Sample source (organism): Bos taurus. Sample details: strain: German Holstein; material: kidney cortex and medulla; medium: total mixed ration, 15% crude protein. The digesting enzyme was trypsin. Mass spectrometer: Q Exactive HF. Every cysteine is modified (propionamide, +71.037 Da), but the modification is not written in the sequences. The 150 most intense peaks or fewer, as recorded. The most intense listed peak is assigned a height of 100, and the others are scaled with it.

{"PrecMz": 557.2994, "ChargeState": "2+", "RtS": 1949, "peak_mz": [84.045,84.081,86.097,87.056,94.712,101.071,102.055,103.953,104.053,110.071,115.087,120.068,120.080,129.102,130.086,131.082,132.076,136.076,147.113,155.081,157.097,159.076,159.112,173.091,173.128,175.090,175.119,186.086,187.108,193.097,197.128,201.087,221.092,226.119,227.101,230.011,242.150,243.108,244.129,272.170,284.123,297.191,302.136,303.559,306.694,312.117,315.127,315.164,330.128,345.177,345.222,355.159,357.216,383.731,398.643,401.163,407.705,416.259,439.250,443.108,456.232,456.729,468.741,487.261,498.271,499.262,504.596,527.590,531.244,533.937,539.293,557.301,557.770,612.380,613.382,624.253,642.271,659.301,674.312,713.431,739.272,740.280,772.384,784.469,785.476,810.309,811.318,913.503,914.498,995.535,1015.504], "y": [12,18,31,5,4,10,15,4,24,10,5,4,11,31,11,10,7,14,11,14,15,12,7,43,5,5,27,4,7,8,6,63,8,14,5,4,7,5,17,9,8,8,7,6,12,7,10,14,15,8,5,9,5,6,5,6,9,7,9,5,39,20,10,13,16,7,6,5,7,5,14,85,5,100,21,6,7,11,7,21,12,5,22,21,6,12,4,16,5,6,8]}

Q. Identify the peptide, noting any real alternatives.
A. AEEATPVAAVR, very high, 99%

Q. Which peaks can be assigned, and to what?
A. {"84.045": "immonium E-H2O", "102.055": "immonium E", "173.091": "a2", "175.119": "y1", "201.087": "b2", "242.150": "int(VAA)", "302.136": "a3", "306.694": "y6++", "312.117": "b3-H2O", "330.128": "b3", "345.222": "y3", "357.216": "y7++", "383.731": "y8-H2O++", "401.163": "b4", "416.259": "y4", "612.380": "y6", "613.382": "y6 iso1", "713.431": "y7", "784.469": "y8", "785.476": "y8 iso1", "913.503": "y9", "914.498": "y9 iso1"}

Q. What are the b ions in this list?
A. b2, b3 and b4.

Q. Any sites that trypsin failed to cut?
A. No, none.

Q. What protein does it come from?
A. Protein 4.1 (EPB41L3, E1B7S3), residues 490 to 500.